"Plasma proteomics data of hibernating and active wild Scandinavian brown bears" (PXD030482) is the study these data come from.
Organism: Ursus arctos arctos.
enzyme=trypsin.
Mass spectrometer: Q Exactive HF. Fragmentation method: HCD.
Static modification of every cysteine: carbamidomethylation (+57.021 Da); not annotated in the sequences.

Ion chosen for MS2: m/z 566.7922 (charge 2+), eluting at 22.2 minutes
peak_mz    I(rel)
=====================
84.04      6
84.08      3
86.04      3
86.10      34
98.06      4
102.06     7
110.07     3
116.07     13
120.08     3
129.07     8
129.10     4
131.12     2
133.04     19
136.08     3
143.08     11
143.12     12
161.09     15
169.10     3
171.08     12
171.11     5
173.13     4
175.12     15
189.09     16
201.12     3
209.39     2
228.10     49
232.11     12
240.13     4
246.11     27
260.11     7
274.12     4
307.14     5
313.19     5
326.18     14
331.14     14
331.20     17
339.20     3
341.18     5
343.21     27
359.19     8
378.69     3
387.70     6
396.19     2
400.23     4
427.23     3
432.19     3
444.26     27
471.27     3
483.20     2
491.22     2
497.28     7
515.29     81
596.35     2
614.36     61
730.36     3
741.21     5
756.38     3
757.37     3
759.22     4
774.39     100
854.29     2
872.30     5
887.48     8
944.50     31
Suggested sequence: STGLCVATPAR (very high)
PTMs: only the fixed ones | Chemical formula: C46H81N15O16S | Monoisotopic mass: 1131.5706 Da | Precursor mass error: -0.7 ppm | Intensity explained: 84% | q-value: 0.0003 | Order not shown by the fragments: S1-T2, P9-A10
Peak annotations: 774.39 (y(7)), 515.29 (y(5)), 614.36 (y(6)), 228.10 (b(3)-H2O), 86.10 (immonium L/I), 944.50 (y(9)), 343.21 (y(3)), 246.11 (b(3)), 444.26 (y(4)), 133.04 (immonium C(cam)), 331.20 (a(4)), 189.09 (b(2)), 161.09 (a(2)), 175.12 (y(1)), 326.18 (y(3)-NH3), 331.14 (int. GLC), 171.08 (b(2)-H2O), 232.11 (int. CV-CO), 143.12 (int. GL-CO), 887.48 (y(8)), 359.19 (b(4)), 260.11 (int. CV), 497.28 (y(5)-H2O), 387.70 (y(7)²⁺), 341.18 (b(4)-H2O), 171.11 (int. GL), 274.12 (int. LC), 757.37 (y(7)-NH3), 432.19 (int. TGLC), 169.10 (int. PA), 378.69 (y(7)-H2O²⁺), 427.23 (y(4)-NH3), 756.38 (y(7)-H2O), 596.35 (y(6)-H2O)